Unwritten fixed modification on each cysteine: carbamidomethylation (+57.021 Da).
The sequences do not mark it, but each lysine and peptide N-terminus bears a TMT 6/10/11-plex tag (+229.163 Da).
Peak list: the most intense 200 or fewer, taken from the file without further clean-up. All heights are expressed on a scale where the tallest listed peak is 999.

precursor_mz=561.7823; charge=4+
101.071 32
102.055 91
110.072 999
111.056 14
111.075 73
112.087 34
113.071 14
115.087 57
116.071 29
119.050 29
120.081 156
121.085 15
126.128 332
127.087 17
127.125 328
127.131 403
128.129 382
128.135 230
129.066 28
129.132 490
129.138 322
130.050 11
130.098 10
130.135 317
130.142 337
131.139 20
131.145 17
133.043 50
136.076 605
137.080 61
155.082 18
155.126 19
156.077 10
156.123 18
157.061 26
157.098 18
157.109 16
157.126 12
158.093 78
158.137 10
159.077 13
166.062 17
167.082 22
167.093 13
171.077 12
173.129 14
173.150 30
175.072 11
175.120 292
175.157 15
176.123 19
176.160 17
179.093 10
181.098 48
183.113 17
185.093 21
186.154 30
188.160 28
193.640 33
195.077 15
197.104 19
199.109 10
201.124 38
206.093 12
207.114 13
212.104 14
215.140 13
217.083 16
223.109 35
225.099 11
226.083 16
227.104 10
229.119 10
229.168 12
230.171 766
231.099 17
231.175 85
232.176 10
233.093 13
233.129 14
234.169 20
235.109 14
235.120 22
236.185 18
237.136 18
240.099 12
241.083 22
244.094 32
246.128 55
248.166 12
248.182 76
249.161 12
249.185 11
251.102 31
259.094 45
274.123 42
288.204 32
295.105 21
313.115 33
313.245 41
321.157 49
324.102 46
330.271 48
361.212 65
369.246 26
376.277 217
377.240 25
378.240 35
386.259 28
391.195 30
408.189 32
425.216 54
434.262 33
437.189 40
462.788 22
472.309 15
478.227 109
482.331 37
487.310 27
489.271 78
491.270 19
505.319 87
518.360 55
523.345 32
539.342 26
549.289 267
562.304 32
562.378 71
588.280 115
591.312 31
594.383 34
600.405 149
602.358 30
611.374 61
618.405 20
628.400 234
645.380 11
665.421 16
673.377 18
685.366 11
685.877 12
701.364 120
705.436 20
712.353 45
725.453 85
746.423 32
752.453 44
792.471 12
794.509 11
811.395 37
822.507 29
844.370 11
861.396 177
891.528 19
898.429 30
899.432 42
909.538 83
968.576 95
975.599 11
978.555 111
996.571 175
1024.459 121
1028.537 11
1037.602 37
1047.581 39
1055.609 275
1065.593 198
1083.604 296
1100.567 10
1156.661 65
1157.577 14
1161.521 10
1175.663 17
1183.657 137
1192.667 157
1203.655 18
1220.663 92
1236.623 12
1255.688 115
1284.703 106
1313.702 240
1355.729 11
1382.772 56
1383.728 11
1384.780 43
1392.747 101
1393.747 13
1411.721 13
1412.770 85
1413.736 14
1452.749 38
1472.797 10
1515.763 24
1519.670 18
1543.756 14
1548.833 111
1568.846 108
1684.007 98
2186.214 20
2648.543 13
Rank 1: RLEPPSSSHYCLYSYR
Confidence in the match: almost certain, 99%
Close rivals: -
Modifications: only the fixed ones
Formula: C97[13C]4H151N26[15N]O29S
Bond coverage: 13 of 15
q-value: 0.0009
From protein: Protein Njmu-R1 (C17orf75, Q9HAS0)
Protein positions: 29-44
Species: Homo sapiens
Order not shown by the fragments: L2-E3, S14-Y15
Assignments:
* 102.055 = E immonium
* 110.072 = H immonium
* 111.075 = H immonium isotope
* 112.087 = R-NH3 immonium
* 126.128 = reporter ion
* 127.125 = reporter ion
* 127.131 = reporter ion
* 128.129 = reporter ion
* 128.135 = reporter ion
* 129.132 = reporter ion
* 129.138 = reporter ion
* 130.135 = reporter ion
* 130.142 = reporter ion
* 131.139 = reporter ion
* 131.145 = reporter ion
* 133.043 = C(cam) immonium
* 136.076 = Y immonium
* 137.080 = Y immonium isotope
* 157.061 = int(SS-H2O)
* 157.098 = int(PS-CO)
* 157.109 = y1-H2O
* 158.093 = y1-NH3
* 167.082 = int(PS-H2O)
* 175.072 = int(SS)
* 175.120 = y1
* 176.123 = y1 isotope
* 185.093 = int(PS)
* 193.640 = b1++
* 197.104 = int(SH-CO)
* 199.109 = int(EP-CO)
* 223.109 = int(YS-CO)
* 225.099 = int(SH)
* 227.104 = int(EP)
* 230.171 = intact tag
* 231.175 = intact tag isotope
* 232.176 = intact tag 2nd isotope
* 233.093 = int(YS-H2O)
* 246.128 = int(CL-CO)
* 251.102 = int(YS)
* 274.123 = int(CL)
* 321.157 = y2-NH3
* 324.102 = int(YC)
* 408.189 = y3-NH3
* 425.216 = y3
* 437.189 = int(YCL)
* 482.331 = b2-NH3
* 588.280 = y4
* 600.405 = a3
* 611.374 = b3-NH3
* 628.400 = b3
* 701.364 = y5
* 725.453 = b4
* 794.509 = a5
* 822.507 = b5
* 844.370 = y6-NH3
* 861.396 = y6
* 891.528 = b6-H2O
* 909.538 = b6
* 968.576 = a7
* 978.555 = b7-H2O
* 996.571 = b7
* 1024.459 = y7
* 1055.609 = a8
* 1065.593 = b8-H2O
* 1083.604 = b8
* 1161.521 = y8
* 1192.667 = a9
* 1220.663 = b9
* 1355.729 = a10
* 1383.728 = b10
* 1515.763 = a11
* 1519.670 = y12
* 1543.756 = b11

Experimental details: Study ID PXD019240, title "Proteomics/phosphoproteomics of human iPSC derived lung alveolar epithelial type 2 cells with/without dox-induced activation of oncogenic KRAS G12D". Sample from Homo sapiens. Sample conditions: strain: iPSC line with NKX2-1 GFP and SFTPC tdTomato reporters; material: iPSC-derived alveolar epithelial type 2 cells; genotype: doxycycline-inducible KRAS G12D in AAVS1; extract: whole proteome; tmt mix: doxycycline vs vehicle. The protein sample was treated with trypsin for digestion. For these measurements the instrument was Q Exactive HF-X. The software merged each recognised isotope cluster into one peak at charge 1.